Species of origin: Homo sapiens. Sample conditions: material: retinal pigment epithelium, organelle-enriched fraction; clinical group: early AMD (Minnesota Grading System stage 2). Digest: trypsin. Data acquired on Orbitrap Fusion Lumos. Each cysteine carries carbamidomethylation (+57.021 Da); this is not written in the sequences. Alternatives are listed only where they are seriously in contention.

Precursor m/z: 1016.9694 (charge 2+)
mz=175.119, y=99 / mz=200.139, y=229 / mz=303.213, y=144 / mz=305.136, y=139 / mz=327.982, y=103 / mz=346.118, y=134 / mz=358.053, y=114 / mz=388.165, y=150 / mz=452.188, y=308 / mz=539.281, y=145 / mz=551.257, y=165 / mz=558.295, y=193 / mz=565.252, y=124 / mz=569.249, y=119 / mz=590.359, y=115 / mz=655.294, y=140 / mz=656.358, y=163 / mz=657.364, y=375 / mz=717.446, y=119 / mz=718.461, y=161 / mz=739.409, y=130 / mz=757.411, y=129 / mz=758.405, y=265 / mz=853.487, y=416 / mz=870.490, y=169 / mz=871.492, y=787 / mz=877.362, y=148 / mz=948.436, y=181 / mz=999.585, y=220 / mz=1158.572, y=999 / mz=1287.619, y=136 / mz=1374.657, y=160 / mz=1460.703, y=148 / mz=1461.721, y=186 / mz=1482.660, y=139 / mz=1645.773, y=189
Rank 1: NLCGQSSQPLNEEGSEKR, high, 90%
Theoretical neutral mass: 2031.9280 Da
Explained intensity: 32%
Bond coverage: 6 of 17
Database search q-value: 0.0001
Precursor neutral mass: 2031.924 Da
Order not fixed by the main ion series: N1-C3, G4-Q5, S6-Q8, P9-L10, N11-E16
Labelled peaks: 175.12 = y1, 303.21 = y2, 948.44 = y8, 1158.57 = y10, 1460.70 = y13, 1645.77 = y15, 388.17 = b3, 558.30 = y5-H2O, 200.14 = a2, 346.12 = int(CGQ)